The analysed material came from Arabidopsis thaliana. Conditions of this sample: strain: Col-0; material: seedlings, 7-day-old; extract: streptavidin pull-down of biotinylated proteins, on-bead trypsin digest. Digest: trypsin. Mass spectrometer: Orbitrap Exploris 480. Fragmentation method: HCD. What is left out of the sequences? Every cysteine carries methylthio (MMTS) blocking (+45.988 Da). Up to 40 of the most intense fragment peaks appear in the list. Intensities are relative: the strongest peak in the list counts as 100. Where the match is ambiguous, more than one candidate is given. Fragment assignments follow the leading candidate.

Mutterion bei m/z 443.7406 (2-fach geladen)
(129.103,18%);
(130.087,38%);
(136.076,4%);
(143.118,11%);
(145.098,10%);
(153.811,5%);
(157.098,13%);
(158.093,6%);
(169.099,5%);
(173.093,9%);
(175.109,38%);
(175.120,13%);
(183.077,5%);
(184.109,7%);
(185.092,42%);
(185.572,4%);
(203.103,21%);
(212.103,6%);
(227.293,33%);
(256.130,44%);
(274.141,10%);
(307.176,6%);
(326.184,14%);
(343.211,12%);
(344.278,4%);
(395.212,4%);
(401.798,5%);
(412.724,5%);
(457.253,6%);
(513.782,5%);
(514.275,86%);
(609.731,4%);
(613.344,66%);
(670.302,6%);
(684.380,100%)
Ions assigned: y1 +R 175.120; y3 +PA 343.211; y4 +N 457.253; y5 +G 514.275; y6 +V 613.344; y6++ 307.176; y7 +A 684.380; b2 +TT 203.103; b3 +A 274.141; y1-NH3 158.093; y3-NH3 326.184; b2-H2O 185.092; b3-H2O 256.130; a2 175.109; int(VG-CO) 129.103; int(TA-CO) 145.098; int(VG) 157.098; int(PA) 169.099; int(TA) 173.093; int(NP-CO) 184.109; int(NP) 212.103
Interpretation: TTAVGNPAR (very strong, 99%)
Modified residues: none; Precursor mass error: -0.2 ppm; Matched intensity: 80%; Backbone bonds with an ion: 6 of 8; Measured neutral mass: 885.467 Da